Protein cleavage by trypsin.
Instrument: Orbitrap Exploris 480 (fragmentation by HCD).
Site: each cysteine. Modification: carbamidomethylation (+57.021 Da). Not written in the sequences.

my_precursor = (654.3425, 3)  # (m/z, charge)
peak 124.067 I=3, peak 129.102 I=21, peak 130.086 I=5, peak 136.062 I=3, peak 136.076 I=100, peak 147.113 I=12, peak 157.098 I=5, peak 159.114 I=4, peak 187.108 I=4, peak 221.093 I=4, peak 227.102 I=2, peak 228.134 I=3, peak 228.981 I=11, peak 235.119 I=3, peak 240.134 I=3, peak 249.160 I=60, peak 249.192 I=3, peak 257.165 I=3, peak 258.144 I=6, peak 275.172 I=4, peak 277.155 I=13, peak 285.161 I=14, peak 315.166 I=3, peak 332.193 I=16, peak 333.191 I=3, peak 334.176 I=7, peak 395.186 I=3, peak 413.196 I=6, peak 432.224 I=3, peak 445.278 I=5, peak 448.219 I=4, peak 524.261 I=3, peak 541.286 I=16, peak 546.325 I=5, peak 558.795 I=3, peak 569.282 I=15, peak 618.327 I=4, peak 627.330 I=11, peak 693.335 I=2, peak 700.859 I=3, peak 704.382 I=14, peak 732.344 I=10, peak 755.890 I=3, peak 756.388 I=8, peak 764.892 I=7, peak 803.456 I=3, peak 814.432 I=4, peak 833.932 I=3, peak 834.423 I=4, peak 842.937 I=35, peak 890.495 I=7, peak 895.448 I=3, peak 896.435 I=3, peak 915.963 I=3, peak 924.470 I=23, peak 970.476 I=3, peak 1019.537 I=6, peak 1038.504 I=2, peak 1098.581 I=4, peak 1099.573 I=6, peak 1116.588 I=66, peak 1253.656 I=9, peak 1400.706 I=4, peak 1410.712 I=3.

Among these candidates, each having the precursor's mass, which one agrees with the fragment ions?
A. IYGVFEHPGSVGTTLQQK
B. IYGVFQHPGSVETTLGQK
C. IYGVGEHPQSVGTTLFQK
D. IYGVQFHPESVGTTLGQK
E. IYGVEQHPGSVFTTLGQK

Pick D, IYGVQFHPESVGTTLGQK. Matching the b and y ions to the spectrum gives 8 for A, 16 for B, 8 for C, 20 for D and 11 for E.

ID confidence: almost certain, 99%
Annotated peaks: 136.076 imm Y, 1116.588 y11+, 249.160 a2+, 842.937 y16++, 924.470 y17++, 129.102 y1-H2O+, 332.193 y3+, 277.155 b2+, 147.113 y1+, 627.330 y12++, 1253.656 y12+, 334.176 b3+, 764.892 y14++, 890.495 y9+, 1099.573 y11-NH3+, 258.144 y2-NH3+, 1019.537 y10+, 413.196 internal QFH, 157.098 internal GV, 130.086 y1-NH3+, 445.278 y4+, 546.325 y5+, 1098.581 y11-H2O+, 275.172 y2+, 159.114 internal SV-CO, 618.327 y12-H2O++, 448.219 internal YGVQ, 1400.706 y13+, 814.432 y15++, 221.093 internal YG, 187.108 internal SV, 834.423 y16-NH3++, 228.134 internal VQ, 432.224 internal GVQF, 755.890 y14-H2O++, 700.859 y13++, 803.456 y8+, 315.166 y3-NH3+, 558.795 y11++, 915.963 y17-NH3++, 833.932 y16-H2O++, 235.119 internal HP, 227.102 internal PE